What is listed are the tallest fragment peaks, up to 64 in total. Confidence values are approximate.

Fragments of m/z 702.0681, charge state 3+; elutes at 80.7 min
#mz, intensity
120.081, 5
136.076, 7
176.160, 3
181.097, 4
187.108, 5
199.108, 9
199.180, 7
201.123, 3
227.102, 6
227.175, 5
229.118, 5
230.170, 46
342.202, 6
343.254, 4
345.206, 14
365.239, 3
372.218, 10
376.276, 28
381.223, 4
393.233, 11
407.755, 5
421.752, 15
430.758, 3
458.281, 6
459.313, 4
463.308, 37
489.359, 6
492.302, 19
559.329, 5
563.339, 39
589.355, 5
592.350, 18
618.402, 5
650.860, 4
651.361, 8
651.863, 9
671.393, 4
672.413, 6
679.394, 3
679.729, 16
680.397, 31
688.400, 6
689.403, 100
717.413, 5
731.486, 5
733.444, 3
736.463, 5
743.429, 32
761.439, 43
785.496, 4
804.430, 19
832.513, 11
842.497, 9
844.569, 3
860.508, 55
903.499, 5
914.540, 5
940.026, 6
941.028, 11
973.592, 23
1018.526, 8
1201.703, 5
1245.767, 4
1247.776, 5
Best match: [TMT6plex]-YVAPTVLIDVDPESK[TMT6plex]
Confidence in the match: confident
Elemental formula: C91[13C]8H160N18[15N]2O29; Backbone bonds with an ion: 13 of 14; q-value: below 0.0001; From protein: Aldehyde dehydrogenase (ALDH3A2, A0A3Q2HBG5); Residues: 312-326; Organism: Equus caballus; Measured neutral mass: 2103.182 Da
What each peak is:
y4: 689.403
b6: 860.508
cleaved tag: 230.170
b5: 761.439
b3: 563.339
y2: 463.308
b5-H2O: 743.429
y1: 376.276
b7: 973.592
y5: 804.430
b2: 492.302
y3: 592.350
y4^2: 345.206
b1: 393.233
a6: 832.513
internal-PT: 199.108
b6-H2O: 842.497
y7: 1018.526
internal-LI-CO: 199.180
imm Y: 136.076
internal-PE: 227.102
internal-LID: 342.202
internal-ID: 229.118
b9: 1201.703
y6: 903.499
internal-LI: 227.175
internal-PT-H2O: 181.097
y4-H2O: 671.393
a1: 365.239
internal-TV: 201.123
a5: 733.444

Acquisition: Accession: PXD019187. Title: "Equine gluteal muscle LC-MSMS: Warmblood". The material is from Equus caballus. Proteolysis: trypsin. Instrument used: Q Exactive HF.